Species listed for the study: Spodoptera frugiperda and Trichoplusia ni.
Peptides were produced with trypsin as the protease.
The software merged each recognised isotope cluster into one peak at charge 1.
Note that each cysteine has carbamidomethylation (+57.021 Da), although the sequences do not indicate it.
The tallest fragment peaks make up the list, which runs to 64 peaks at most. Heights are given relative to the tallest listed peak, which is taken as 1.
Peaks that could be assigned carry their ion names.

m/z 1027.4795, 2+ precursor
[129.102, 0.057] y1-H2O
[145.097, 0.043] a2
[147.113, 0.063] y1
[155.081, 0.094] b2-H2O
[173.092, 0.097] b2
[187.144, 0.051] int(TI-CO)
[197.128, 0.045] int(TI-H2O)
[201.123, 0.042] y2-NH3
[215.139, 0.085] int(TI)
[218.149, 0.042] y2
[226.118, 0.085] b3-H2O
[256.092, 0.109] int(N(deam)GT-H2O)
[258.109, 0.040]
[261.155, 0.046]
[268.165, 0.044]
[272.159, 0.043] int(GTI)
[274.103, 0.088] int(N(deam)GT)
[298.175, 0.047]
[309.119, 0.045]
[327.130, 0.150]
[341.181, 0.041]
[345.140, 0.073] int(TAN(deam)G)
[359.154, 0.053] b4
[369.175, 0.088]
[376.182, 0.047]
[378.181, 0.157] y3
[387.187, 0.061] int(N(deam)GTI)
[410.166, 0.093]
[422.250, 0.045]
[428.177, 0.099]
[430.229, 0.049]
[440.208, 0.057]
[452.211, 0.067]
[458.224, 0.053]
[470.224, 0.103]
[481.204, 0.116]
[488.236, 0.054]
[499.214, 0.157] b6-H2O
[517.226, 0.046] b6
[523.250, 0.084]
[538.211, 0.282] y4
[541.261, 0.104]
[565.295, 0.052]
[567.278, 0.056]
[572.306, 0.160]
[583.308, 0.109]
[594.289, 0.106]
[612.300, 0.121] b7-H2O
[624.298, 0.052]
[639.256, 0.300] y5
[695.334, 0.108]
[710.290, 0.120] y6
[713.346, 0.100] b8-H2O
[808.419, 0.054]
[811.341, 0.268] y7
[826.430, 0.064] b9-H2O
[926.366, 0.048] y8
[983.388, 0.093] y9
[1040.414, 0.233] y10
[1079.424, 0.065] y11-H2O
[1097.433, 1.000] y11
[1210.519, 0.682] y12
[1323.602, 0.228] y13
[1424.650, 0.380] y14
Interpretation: ATAN(deam)GTITIIGGGDTATCCAK (prob. 0.99)
Modified residues: deamidation on N4
Matched intensity: 72%
Measured neutral mass: 2052.944 Da
Stretches of unproven order: A1-T2, A3-N4, G5-T6